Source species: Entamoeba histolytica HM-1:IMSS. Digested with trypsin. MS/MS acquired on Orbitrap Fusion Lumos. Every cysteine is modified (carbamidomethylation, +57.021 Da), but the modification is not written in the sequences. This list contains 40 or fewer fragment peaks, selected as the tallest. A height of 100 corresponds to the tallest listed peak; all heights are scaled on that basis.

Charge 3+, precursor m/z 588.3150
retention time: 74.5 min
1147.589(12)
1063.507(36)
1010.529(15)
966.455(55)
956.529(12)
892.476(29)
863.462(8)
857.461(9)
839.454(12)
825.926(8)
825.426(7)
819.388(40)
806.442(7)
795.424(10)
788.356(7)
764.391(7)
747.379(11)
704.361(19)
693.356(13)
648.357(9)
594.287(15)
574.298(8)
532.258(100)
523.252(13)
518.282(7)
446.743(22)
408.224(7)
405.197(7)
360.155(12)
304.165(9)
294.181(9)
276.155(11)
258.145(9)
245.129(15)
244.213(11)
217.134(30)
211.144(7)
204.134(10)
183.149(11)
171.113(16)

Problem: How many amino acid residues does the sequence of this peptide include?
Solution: Residue count: 15.

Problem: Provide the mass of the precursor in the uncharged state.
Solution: In daltons, 1761.923, from (m/z − 1.00728) × 3.

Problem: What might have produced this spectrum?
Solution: {"IGVFAQHFVDQLNFK": "99%"}

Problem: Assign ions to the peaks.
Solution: 171.113 b2+, 294.181 y2+, 408.224 y3+, 574.298 y9++, 747.379 y12++, 764.391 y6+, 825.426 y14++, 825.926 y14++ isotope, 863.462 y7+, 1010.529 y8+, 1147.589 y9+
Looks chimeric with: IPFDWLEEK, charge 2, m/z 588.80; its peaks: 211.144 b2+, 276.155 y2+, 405.197 y3+, 518.282 y4+, 704.361 y5+, 819.388 y6+, 966.455 y7+, 1063.507 y8+